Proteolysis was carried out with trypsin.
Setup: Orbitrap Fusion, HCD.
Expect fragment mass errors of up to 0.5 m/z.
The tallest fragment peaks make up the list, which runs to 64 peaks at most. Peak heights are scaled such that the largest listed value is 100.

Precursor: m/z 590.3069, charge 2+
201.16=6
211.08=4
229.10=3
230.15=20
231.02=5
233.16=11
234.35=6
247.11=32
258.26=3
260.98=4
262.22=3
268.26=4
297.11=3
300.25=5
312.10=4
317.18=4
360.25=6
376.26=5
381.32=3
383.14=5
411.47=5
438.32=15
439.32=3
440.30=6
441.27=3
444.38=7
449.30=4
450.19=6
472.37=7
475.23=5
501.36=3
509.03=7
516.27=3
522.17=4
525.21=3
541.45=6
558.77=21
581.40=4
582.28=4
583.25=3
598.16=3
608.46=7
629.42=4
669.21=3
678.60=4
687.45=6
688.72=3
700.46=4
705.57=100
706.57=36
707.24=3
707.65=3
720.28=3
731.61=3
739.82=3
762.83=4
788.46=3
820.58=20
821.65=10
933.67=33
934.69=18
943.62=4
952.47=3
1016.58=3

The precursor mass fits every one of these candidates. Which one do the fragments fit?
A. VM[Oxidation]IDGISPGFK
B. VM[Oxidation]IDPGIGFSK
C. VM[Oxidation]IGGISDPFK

Choose B, VM[Oxidation]IDPGIGFSK.

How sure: 0.99
Matched peaks: 230.15 is b2-NH3; 247.11 is b2; 360.25 is b3; 381.32 is y3; 438.32 is y4; 439.32 is y4 M+1; 475.23 is b4; 608.46 is y6; 629.42 is b6; 687.45 is y7-H2O; 705.57 is y7; 706.57 is y7 M+1; 820.58 is y8; 821.65 is y8 M+1; 933.67 is y9; 934.69 is y9 M+1